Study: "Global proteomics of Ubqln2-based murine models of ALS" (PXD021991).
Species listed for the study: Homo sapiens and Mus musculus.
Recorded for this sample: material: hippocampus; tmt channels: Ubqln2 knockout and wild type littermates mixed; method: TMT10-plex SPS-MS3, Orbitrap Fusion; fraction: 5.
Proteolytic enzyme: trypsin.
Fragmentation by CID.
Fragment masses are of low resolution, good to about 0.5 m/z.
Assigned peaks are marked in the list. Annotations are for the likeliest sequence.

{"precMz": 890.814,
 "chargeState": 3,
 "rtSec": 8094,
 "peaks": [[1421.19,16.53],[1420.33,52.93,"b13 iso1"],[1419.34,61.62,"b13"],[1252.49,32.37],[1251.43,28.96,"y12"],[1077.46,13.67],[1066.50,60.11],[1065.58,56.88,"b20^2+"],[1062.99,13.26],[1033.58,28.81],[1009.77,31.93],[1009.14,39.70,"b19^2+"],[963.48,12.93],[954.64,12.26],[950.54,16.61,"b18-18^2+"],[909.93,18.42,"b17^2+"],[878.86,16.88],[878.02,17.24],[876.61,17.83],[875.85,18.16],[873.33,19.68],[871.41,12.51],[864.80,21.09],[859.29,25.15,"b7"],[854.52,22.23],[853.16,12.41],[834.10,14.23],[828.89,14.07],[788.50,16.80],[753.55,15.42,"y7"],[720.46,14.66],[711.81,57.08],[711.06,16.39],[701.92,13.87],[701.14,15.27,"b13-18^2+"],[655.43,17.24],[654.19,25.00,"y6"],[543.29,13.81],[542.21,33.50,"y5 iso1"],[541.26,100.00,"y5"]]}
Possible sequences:
  (+229.16)-AGNSTQASGDSTLPSQSVVIPGVLR 0.90
Elemental formula: C110[13C]4H193N32[15N]O40; Bonds covered: 6 of 24; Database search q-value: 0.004; Taxon: Mus musculus; Precursor neutral mass: 2669.420 Da; Residues whose order the peaks leave open: A1-A7, S8-L13, P14-S17, P21-R25